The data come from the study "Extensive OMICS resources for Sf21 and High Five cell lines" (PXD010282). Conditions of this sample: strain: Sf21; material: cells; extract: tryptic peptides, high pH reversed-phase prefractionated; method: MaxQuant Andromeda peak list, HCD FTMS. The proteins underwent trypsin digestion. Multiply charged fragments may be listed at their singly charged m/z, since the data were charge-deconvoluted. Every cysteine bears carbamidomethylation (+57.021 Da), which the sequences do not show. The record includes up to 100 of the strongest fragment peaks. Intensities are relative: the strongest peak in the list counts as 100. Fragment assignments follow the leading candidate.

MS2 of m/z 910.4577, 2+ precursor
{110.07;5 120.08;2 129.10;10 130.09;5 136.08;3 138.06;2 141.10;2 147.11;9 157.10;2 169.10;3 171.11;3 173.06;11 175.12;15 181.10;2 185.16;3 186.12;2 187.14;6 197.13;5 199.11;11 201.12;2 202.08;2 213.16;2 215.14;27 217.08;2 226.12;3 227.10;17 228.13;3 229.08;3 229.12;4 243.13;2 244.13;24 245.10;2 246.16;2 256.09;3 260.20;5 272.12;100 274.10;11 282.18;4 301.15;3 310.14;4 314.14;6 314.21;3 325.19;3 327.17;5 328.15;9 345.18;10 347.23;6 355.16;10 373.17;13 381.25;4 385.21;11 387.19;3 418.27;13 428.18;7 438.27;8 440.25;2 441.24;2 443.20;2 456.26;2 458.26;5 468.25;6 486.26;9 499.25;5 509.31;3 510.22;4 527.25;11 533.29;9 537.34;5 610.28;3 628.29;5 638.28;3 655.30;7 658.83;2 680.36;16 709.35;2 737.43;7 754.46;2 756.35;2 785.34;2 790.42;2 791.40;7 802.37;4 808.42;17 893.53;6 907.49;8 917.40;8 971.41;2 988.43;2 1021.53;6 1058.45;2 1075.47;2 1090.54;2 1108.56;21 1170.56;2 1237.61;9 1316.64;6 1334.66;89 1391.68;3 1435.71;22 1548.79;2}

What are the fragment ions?
imm. F at 120.08; y1-H2O at 129.10; y1-NH3 at 130.09; y1 at 147.11; internal GV at 157.10; internal TP-CO at 171.11; b2 at 173.06; internal TP-H2O at 181.10; internal VI-CO at 185.16; internal IT-CO at 187.14; internal IT-H2O at 197.13; internal TP at 199.11; internal SL at 201.12; internal SN at 202.08; internal VI at 213.16; internal IT at 215.14; internal ES at 217.08; internal PE at 227.10; internal VQ at 228.13; a3 at 244.13; internal DAS-H2O at 256.09; y2 at 260.20; b3 at 272.12; internal DAS at 274.10; internal SNV at 301.15; internal TPE-H2O at 310.14; internal PES at 314.14; internal VIT at 314.21; internal TPE at 328.15; y3 at 347.23; b4 at 385.21; internal DASL at 387.19; y4 at 418.27; internal PESN at 428.18; internal ITPE at 441.24; a5 at 458.26; b5-H2O at 468.25; b5 at 486.26; internal PESNV at 527.25; y5 at 533.29; internal PESNVQ at 655.30; y12-H2O++ at 658.83; y6 at 680.36; y13-H2O++ at 709.35; y7-H2O at 790.42; y7-NH3 at 791.40; y7 at 808.42; y8 at 907.49; y9 at 1021.53; y10 at 1108.56; y11 at 1237.61; y12-H2O at 1316.64; y12 at 1334.66; y13 at 1435.71; y14 at 1548.79

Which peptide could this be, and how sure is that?
DGVITPESNVQFDASLK
Est. probability: 99%
Also possible: none